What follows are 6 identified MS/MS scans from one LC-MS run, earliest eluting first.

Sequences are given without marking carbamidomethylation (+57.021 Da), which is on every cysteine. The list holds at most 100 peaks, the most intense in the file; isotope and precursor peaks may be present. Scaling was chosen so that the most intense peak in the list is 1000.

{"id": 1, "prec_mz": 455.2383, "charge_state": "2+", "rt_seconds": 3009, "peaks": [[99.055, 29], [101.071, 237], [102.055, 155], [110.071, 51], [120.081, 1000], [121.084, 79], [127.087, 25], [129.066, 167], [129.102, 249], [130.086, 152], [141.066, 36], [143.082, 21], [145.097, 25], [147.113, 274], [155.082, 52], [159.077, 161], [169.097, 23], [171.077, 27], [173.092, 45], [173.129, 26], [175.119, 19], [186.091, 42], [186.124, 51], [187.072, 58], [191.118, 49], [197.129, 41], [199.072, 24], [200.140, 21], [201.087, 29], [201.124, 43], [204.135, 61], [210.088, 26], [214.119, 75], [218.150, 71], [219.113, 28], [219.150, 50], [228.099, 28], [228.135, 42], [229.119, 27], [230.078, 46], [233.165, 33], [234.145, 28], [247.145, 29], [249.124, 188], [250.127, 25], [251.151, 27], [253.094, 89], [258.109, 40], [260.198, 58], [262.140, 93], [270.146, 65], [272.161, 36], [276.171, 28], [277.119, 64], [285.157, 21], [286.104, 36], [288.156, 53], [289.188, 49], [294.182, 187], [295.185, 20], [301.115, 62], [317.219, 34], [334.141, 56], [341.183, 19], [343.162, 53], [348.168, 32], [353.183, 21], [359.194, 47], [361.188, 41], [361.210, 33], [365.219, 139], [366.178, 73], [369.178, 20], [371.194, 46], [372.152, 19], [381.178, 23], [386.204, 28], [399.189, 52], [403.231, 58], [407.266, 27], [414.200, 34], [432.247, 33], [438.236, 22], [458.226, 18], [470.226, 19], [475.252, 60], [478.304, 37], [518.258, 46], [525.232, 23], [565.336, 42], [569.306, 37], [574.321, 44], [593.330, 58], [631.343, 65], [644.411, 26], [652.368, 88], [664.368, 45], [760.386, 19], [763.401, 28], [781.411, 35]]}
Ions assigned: 101.071 = a2 | 102.055 = imm(E) | 120.081 = imm(F) | 121.084 = imm(F)+i | 129.066 = b2 | 129.102 = y1-18 | 130.086 = y1-17 | 147.113 = y1 | 258.109 = b3 | 270.146 = internal SSL-18 | 272.161 = internal SLA | 276.171 = y2-18 | 288.156 = internal SSL | 294.182 = y2 | 295.185 = y2+i | 359.194 = internal SSLA | 365.219 = y3 | 478.304 = y4 | 565.336 = y5 | 652.368 = y6 | 763.401 = y7-18 | 781.411 = y7
Peptide call: GAESSLAFK (prob. 99%)
Modifications: none

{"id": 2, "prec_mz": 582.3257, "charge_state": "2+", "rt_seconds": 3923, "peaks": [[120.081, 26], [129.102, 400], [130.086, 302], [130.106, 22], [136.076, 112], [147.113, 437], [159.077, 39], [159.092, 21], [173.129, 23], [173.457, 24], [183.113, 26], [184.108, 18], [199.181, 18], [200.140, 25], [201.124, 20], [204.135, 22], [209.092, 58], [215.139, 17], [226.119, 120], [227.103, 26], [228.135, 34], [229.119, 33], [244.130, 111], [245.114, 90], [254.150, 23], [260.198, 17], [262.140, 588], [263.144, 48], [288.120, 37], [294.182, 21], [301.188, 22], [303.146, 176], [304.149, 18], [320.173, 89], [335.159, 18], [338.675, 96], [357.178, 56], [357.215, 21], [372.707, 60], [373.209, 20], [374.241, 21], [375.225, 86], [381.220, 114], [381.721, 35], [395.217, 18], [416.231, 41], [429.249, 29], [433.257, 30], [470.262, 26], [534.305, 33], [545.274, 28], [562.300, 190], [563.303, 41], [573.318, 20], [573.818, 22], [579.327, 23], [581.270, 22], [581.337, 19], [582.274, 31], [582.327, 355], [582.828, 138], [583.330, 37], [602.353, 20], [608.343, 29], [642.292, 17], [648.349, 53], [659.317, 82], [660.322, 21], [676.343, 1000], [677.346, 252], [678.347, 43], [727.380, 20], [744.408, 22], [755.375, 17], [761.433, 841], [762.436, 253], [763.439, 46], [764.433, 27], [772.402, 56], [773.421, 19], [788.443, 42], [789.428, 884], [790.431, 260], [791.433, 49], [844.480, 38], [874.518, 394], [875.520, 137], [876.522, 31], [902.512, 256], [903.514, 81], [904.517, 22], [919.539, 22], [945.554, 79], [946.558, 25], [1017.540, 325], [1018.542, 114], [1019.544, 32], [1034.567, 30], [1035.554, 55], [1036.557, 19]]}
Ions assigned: 129.102 = y1-18 | 130.086 = y1-17 | 130.106 = y1-18+i | 136.076 = imm(Y) | 147.113 = y1 | 200.140 = internal NL-28 | 201.124 = internal ID-28 | 228.135 = internal NL | 229.119 = internal ID | 244.130 = y2-18 | 245.114 = y2-17 | 262.140 = y2 | 263.144 = y2+i | 303.146 = b2-17 | 304.149 = b2-17+i | 320.173 = b2 | 338.675 = b5^2 | 357.178 = internal IEN | 357.215 = y3-18 | 375.225 = y3 | 395.217 = b6^2 | 416.231 = b3-17 | 433.257 = b3 | 470.262 = internal IENL | 534.305 = a4 | 545.274 = b4-17 | 562.300 = b4 | 563.303 = b4+i | 573.318 = prec-18^2 | 573.818 = prec-17^2 | 582.327 = prec^2 | 582.828 = prec^2+i | 583.330 = prec^2+2i | 602.353 = y5 | 648.349 = a5 | 659.317 = b5-17 | 660.322 = b5-17+i | 676.343 = b5 | 677.346 = b5+i | 678.347 = b5+2i | 761.433 = a6 | 762.436 = a6+i | 763.439 = a6+2i | 772.402 = b6-17 | 789.428 = b6 | 790.431 = b6+i | 791.433 = b6+2i | 844.480 = y7 | 874.518 = a7 | 875.520 = a7+i | 876.522 = a7+2i | 902.512 = b7 | 903.514 = b7+i | 904.517 = b7+2i | 1017.540 = b8 | 1018.542 = b8+i | 1019.544 = b8+2i
Peptide call: YRIENLIDK (prob. 99%)
Modifications: none
Probably co-isolated: TGEIGVAYNLK, charge 2, m/z 582.82; its peaks: 159.077 = b2 | 260.198 = y2 | 288.120 = b3 | 374.241 = y3 | 608.343 = y5 | 764.433 = y7

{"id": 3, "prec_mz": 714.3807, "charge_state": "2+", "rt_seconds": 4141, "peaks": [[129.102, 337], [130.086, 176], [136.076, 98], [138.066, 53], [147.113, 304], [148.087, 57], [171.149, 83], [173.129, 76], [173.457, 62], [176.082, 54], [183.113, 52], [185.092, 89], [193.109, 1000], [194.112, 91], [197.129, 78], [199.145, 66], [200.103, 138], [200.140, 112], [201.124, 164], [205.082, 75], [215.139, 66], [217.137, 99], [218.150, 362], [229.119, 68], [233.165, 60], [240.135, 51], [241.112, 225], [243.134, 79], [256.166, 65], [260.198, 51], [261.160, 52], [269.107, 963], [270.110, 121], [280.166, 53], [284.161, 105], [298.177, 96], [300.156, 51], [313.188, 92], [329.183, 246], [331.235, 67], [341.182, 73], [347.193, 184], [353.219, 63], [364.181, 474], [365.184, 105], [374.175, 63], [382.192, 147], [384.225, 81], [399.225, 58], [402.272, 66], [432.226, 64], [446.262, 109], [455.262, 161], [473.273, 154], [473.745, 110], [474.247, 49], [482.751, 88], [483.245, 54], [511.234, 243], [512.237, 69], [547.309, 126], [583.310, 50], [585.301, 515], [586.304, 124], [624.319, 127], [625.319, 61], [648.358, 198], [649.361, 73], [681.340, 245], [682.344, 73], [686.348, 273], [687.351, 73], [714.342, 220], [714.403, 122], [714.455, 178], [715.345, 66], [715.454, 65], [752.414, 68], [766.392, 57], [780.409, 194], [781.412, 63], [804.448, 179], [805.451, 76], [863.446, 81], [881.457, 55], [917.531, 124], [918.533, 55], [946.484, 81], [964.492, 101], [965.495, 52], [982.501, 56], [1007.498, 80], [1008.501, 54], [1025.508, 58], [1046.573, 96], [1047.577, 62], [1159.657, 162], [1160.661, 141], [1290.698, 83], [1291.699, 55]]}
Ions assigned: 129.102 = y1-18 | 130.086 = y1-17 | 147.113 = y1 | 200.140 = y2-18 | 201.124 = y2-17 | 215.139 = internal LE-28 | 218.150 = y2 | 229.119 = internal VE | 241.112 = a2 | 243.134 = internal LE | 269.107 = b2 | 270.110 = b2+i | 300.156 = internal ELG | 329.183 = y3-18 | 347.193 = y3 | 364.181 = b3-18 | 365.184 = b3-18+i | 374.175 = internal MLE | 382.192 = b3 | 399.225 = internal ELGV | 432.226 = b8-18^2 | 446.262 = y4 | 482.751 = b9-18^2 | 511.234 = b4 | 512.237 = b4+i | 547.309 = y5 | 624.319 = b5 | 625.319 = b5+i | 648.358 = y6 | 649.361 = y6+i | 681.340 = b6 | 682.344 = b6+i | 752.414 = a7 | 780.409 = b7 | 781.412 = b7+i | 804.448 = y8 | 805.451 = y8+i | 863.446 = b8-18 | 881.457 = b8 | 917.531 = y9 | 918.533 = y9+i | 964.492 = b9-18 | 965.495 = b9-18+i | 982.501 = b9 | 1046.573 = y10 | 1047.577 = y10+i | 1159.657 = y11 | 1160.661 = y11+i | 1290.698 = y12 | 1291.699 = y12+i
Peptide call: HMLELGVTTVEAK (prob. 99%)
Modifications: none

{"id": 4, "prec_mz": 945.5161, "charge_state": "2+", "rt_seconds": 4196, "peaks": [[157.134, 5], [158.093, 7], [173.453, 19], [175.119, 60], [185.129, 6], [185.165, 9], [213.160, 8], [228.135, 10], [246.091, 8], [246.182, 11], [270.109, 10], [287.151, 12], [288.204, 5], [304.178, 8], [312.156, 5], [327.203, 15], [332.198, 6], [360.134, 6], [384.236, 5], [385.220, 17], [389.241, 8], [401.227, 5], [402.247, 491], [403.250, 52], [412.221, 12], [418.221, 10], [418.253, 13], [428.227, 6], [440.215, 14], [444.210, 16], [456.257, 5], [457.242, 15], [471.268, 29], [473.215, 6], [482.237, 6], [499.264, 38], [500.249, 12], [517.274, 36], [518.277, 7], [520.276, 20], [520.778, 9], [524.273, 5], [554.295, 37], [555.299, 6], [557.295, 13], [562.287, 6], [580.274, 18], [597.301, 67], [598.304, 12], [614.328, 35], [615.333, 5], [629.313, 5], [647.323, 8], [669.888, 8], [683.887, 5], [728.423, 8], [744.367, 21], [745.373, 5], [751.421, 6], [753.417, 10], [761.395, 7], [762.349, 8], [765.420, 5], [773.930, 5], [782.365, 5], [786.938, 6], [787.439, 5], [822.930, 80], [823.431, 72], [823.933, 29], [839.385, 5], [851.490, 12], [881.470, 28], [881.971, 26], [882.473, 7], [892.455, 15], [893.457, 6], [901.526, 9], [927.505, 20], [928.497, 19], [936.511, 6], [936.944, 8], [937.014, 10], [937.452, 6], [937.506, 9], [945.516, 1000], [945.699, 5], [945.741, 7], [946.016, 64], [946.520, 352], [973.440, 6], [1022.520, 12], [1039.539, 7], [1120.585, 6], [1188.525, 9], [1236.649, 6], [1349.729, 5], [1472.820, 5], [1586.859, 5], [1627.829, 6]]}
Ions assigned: 246.182 = y2 | 287.151 = b2-17 | 304.178 = b2 | 418.221 = b3 | 520.276 = b9^2 | 520.778 = b9^2+i | 524.273 = y4 | 562.287 = b10-17^2 | 683.887 = b12^2 | 753.417 = b6-17 | 765.420 = b13^2 | 822.930 = b14^2 | 823.431 = b14^2+i | 823.933 = b14^2+2i | 851.490 = y7 | 936.511 = prec-18^2 | 937.014 = prec-18^2+i | 945.516 = prec^2 | 946.016 = prec^2+i | 1022.520 = b9-17 | 1039.539 = b9 | 1120.585 = y10 | 1236.649 = b11-17 | 1349.729 = b12-17 | 1472.820 = y13 | 1586.859 = y14 | 1627.829 = b14-17
Peptide call: FRNPVRPGDTLIYDVK (prob. 90%)
Modifications: none

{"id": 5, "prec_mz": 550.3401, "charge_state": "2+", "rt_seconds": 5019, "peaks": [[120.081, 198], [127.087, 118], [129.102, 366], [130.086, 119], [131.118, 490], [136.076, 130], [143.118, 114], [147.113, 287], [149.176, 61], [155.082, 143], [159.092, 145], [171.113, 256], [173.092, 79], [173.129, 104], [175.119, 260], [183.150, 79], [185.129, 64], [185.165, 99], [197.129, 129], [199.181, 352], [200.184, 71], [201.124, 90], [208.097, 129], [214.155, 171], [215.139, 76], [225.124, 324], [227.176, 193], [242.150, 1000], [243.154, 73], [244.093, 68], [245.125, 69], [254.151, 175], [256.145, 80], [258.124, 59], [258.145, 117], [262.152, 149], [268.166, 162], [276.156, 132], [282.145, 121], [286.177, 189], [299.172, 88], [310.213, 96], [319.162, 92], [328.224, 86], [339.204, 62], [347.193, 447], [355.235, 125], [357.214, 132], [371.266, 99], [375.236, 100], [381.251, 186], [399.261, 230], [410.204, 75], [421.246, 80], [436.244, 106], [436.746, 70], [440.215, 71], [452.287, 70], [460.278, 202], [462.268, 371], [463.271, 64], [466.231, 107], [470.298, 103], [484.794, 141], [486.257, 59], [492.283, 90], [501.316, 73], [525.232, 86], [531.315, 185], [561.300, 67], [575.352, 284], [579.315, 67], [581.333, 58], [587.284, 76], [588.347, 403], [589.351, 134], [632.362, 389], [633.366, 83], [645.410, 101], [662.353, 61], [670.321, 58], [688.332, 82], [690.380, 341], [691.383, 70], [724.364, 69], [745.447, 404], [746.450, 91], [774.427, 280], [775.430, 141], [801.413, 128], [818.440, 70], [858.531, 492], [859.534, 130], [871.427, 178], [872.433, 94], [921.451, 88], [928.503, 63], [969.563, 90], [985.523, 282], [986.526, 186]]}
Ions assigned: 129.102 = y1-18 | 130.086 = y1-17 | 147.113 = y1 | 214.155 = a2 | 225.124 = b2-17 | 242.150 = b2 | 243.154 = b2+i | 258.145 = y2-18 | 268.166 = internal LTA-18 | 276.156 = y2 | 286.177 = internal LTA | 310.213 = internal ILT-18 | 328.224 = internal ILT | 347.193 = y3 | 355.235 = b3 | 357.214 = internal TAIA | 399.261 = internal ILTA | 460.278 = y4 | 484.794 = y9-18^2 | 531.315 = y5 | 632.362 = y6 | 633.366 = y6+i | 745.447 = y7 | 746.450 = y7+i | 858.531 = y8 | 859.534 = y8+i | 969.563 = y9-17
Peptide call: IQILTAIAEK (prob. 99%)
Modifications: none

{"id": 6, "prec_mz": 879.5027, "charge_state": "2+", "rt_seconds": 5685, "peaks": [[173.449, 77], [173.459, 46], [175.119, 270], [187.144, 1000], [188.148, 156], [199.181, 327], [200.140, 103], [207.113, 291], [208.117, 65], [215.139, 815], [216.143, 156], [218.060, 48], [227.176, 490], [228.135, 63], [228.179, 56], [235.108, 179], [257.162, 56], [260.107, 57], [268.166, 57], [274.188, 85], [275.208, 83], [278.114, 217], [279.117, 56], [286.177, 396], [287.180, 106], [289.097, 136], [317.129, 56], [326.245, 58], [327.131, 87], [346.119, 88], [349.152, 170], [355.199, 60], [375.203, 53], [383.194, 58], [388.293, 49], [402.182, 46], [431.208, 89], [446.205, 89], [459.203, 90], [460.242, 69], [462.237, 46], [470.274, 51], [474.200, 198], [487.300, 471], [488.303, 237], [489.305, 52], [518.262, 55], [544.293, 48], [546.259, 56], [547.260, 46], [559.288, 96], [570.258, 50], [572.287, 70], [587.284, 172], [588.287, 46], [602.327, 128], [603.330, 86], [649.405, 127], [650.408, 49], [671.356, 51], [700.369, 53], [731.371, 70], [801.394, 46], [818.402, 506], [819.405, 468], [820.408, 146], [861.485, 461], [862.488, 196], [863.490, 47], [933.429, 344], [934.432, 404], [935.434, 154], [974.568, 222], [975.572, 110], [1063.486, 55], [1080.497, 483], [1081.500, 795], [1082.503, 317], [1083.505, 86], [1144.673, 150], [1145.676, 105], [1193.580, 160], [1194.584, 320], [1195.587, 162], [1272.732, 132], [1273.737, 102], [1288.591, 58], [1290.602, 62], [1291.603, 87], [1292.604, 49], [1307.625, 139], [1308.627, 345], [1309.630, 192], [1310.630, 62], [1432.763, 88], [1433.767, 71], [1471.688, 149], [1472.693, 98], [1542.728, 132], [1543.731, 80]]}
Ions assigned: 199.181 = a2 | 227.176 = b2 | 228.179 = b2+i | 275.208 = y2 | 326.245 = b3 | 388.293 = y3 | 649.405 = y5 | 650.408 = y5+i | 671.356 = b7 | 861.485 = y7 | 862.488 = y7+i | 863.490 = y7+2i | 974.568 = y8 | 975.572 = y8+i | 1144.673 = y10 | 1145.676 = y10+i | 1272.732 = y12 | 1273.737 = y12+i | 1432.763 = y13 | 1433.767 = y13+i
Peptide call: ILVCGAGILPDNFIKK (prob. 99%)
Modifications: only the fixed ones
Probably co-isolated: TLAYNLFDSEDNVVR, charge 2, m/z 878.43; its peaks: 175.119 = y1 | 215.139 = b2 | 274.188 = y2 | 286.177 = b3 | 487.300 = y4 | 602.327 = y5 | 731.371 = y6 | 818.402 = y7 | 933.429 = y8 | 1080.497 = y9 | 1193.580 = y10 | 1307.625 = y11

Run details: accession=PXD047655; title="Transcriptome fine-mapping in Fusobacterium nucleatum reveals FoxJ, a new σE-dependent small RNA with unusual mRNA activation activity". Biological source: Fusobacterium nucleatum subsp. nucleatum ATCC 23726. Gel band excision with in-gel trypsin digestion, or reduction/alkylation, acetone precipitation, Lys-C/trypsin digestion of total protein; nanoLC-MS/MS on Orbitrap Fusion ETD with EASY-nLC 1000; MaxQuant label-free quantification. The proteins underwent trypsin digestion. The instrument in this experiment was Orbitrap Fusion; ions were fragmented by HCD.